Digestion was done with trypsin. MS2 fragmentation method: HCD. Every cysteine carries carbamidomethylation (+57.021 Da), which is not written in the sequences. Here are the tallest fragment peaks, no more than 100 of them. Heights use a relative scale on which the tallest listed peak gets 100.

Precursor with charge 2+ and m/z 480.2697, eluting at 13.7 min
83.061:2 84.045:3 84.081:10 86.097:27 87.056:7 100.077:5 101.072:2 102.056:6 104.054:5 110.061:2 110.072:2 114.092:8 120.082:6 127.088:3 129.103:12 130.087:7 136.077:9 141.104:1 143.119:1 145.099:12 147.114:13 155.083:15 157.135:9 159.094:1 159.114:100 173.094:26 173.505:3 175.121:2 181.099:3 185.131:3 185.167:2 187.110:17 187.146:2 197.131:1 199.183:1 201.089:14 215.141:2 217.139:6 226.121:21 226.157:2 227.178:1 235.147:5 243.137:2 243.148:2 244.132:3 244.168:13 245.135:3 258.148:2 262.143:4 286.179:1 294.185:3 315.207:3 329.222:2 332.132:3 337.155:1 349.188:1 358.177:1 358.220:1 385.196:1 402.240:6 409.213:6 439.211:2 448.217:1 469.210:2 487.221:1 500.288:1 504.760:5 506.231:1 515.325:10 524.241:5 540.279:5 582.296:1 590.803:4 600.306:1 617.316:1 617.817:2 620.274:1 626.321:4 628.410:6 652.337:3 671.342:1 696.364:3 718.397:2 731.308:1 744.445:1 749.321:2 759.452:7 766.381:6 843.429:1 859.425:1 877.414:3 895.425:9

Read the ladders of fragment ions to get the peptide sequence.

From precursor m/z 480.2697 and charge 2+, the neutral mass comes to 958.525 Da.

Reading from the C-terminal end, the y series starts at water plus a proton (19.018):
y1 147.114: +128.096 = K
y2 244.168: +97.054 = P
y3 315.207: +71.039 = A
y4 402.240: +87.033 = S
y5 515.325: +113.085 = L/I
y6 628.410: +113.085 = L/I
y7 759.452: +131.042 = M
From: last y ion; to: whole peptide (MH+); difference: 200.08 = a gap (could be A + E, in either order)

Series: b; read from: N-terminus; start: a proton (1.007):
b2 201.089: +200.082 = a gap (could be A + E, in either order)
b3 332.132: +131.043 = M

These singly charged ions give only part of the sequence: <gap 200.082>MLLSAPK. Leu and Ile weigh the same, so both are written L.

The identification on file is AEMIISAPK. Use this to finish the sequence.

200.082: AE, 200.080 by calculation
Calculated mass 958.516 Da; observed 958.525 Da.

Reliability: almost certain, 99%
Fragment matches: 147.11 is y1, 244.17 is y2, 315.21 is y3, 402.24 is y4, 515.33 is y5, 628.41 is y6, 759.45 is y7, 201.09 is b2, 332.13 is b3, 129.10 is y1-H2O, 130.09 is y1-NH3, 226.16 is y2-H2O, 173.09 is a2, 358.22 is int MII, 84.05 is imm(E-H2O), 84.08 is imm(K-NH3), 86.10 is imm(L/I), 102.06 is imm(E), 104.05 is imm(M)
Probably mixed in: SVATAIENKDFDK/3 at m/z 479.92, with 187.11 is b2, 258.15 is b3, 262.14 is y2, 409.21 is y3, 524.24 is y4, 652.34 is y5, 766.38 is y6, 895.43 is y7